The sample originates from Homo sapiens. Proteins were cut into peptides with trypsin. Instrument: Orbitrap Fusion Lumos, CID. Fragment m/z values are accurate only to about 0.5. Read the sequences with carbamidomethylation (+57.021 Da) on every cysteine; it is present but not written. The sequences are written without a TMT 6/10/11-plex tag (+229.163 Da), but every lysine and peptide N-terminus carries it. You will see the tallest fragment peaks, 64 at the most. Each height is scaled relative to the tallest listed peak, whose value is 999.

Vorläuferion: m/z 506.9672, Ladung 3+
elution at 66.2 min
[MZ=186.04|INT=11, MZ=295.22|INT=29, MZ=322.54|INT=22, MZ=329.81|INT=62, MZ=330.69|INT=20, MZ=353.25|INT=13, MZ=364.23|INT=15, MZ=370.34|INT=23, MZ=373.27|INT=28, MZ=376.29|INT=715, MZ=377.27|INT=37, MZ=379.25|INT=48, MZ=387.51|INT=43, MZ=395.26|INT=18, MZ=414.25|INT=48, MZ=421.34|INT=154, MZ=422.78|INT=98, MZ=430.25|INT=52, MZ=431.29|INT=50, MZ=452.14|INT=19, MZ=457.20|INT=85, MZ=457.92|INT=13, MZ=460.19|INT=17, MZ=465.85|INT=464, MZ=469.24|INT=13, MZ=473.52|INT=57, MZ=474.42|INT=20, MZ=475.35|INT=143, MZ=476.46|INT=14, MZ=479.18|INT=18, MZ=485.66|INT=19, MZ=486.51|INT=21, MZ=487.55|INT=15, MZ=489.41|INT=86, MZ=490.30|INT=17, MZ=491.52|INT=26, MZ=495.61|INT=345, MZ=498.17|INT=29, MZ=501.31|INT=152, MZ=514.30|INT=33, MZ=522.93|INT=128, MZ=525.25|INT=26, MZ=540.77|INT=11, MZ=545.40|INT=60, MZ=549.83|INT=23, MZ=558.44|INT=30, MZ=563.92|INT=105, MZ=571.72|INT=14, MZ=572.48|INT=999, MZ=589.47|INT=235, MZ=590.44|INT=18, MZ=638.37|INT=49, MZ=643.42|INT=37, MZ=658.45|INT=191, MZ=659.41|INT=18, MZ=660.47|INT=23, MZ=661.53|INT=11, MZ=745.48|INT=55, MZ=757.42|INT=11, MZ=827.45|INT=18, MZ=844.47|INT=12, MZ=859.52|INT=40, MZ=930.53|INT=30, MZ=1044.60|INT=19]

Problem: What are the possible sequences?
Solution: DSIISNANVK
How sure: 99%
Alternative assignments: -

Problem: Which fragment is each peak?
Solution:
- 376.29: y1 +K
- 475.35: y2 +V
- 589.47: y3 +N
- 295.22: y3 2+
- 660.47: y4 +A
- 545.40: b3 +DSI
- 658.45: b4 +I
- 745.48: b5 +S
- 373.27: b5 2+
- 859.52: b6 +N
- 430.25: b6 2+
- 930.53: b7 +A
- 465.85: b7 2+
- 1044.60: b8 +N
- 522.93: b8 2+
- 572.48: b9 2+ +V
- 643.42: y4-NH3
- 414.25: b2-H2O
- 421.34: b6-H2O 2+
- 501.31: precursor-H2O 3+
- 377.27: y1 M+1
- 476.46: y2 M+1
- 590.44: y3 M+1
- 659.41: b4 M+1
- 661.53: y4 M+1